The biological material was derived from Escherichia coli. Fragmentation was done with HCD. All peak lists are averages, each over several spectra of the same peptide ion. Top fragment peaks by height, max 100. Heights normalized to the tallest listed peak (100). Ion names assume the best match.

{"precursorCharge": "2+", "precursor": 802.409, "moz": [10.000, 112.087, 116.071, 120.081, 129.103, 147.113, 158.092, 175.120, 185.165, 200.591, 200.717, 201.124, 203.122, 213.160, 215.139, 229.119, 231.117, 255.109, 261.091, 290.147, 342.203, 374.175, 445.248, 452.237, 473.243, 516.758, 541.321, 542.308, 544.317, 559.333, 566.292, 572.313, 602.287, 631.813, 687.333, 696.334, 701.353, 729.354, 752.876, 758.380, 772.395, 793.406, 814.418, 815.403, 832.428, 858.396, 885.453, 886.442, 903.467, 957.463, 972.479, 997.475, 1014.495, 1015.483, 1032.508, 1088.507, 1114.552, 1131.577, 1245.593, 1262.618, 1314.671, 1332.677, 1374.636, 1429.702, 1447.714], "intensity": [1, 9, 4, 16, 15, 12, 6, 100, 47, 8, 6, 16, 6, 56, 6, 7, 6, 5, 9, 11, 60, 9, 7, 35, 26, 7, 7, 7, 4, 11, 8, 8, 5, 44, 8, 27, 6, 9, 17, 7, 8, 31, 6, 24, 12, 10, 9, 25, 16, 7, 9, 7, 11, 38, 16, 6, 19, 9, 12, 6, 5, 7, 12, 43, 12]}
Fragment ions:
- y_1 +R, 175.120
- y_2 +D, 290.147
- y_4 +LR, 559.333
- y_7 +GSE, 832.428
- y_8 +A, 903.467
- y_8 2+, 452.237
- y_9 +E, 1032.508
- y_9 2+, 516.758
- y_10 +V, 1131.577
- y_10 2+, 566.292
- y_11 +M, 1262.618
- y_11 2+, 631.813
- y_12 2+ +E, 696.334
- y_13 2+ +L, 752.876
- b_2 +VL, 213.160
- b_3 +E, 342.203
- b_4 +M, 473.243
- b_5 +V, 572.313
- b_6 +E, 701.353
- b_7 +A, 772.395
- b_12, 1314.671
- b_13 +D, 1429.702
- y_1-NH3, 158.092
- y_4-H2O, 541.321
- y_4-NH3, 542.308
- y_6-NH3, 758.380
- y_7-H2O, 814.418
- y_7-NH3, 815.403
- y_8-H2O, 885.453
- y_8-NH3, 886.442
- y_9-H2O, 1014.495
- y_9-NH3, 1015.483
- y_10-NH3, 1114.552
- y_11-NH3, 1245.593
- y_12-NH3, 1374.636
- y_12-H2O 2+, 687.333
- a_2, 185.165
- a_4, 445.248
- a_5, 544.317
- parent-H2O 2+, 793.406
- int VE-CO, 201.124
- int MV-CO, 203.122
- int VE, 229.119
- int MV, 231.117
- int EM, 261.091
- int LEM, 374.175
- imm(R-NH3), 112.087
Rank 1: VLEMVEAGSELRDR
Reliability: 99%
Formula: C66H114N20O24S | Matched intensity: 86% | Bonds covered: 10 of 13 | Stretches of unproven order: G8-E10, L11-R12